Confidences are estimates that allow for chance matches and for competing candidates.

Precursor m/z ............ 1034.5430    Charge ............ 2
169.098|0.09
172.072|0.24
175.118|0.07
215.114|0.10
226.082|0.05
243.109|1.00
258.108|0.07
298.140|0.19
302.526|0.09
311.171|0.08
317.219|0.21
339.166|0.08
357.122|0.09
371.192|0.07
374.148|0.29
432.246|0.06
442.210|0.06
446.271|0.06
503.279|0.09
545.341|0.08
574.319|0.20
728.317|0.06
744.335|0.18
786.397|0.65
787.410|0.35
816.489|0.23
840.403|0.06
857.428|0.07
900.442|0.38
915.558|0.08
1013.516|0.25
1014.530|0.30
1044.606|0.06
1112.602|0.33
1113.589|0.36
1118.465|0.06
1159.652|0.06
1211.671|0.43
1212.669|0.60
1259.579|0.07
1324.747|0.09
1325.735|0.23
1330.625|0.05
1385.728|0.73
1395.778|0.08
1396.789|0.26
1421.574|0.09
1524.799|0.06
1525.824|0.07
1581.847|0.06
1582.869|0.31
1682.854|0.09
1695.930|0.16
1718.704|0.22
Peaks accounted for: 172.072 [b2] | 215.114 [a3] | 226.082 [b3-NH3] | 243.109 [b3] | 258.108 [internal-GEA] | 317.219 [y3] | 357.122 [b4-NH3] | 371.192 [internal-LGEA] | 374.148 [b4] | 432.246 [y4] | 503.279 [y5] | 574.319 [y6] | 744.335 [b8] | 786.397 [y8] | 840.403 [b9-NH3] | 857.428 [b9] | 900.442 [y9] | 1013.516 [y10] | 1112.602 [y11] | 1211.671 [y12] | 1212.669 [y12 iso1] | 1324.747 [y13] | 1395.778 [y14] | 1581.847 [y16]
Proposed sequence: NGAMLGEAIVVLNPDAADGLK
Conf.: confident, 99%
Other possibilities: -
Modifications: none
Theoretical neutral mass: 2067.0670 Da
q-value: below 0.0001
Measured neutral mass: 2067.071 Da
Residues the ladder does not order: N1-G2, G6-E7, P14-D15, G19-K21
Looks chimeric with: YRGPVEDADDESSPAEPEDEVSAIVSALR, charge 3, m/z 1035.15; its peaks: 175.118 [y1] | 446.271 [y4] | 545.341 [y5] | 816.489 [y8] | 915.558 [y9] | 1044.606 [y10] | 1385.728 [y13] | 1421.574 [b13] | 1682.854 [y16] | 1718.704 [b16]

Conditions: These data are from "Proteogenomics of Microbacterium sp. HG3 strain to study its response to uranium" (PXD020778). Material from Microbacterium sp. was analysed. Sample details: strain: HG3. Peptides were generated by digestion with trypsin. Instrument used: Q Exactive HF.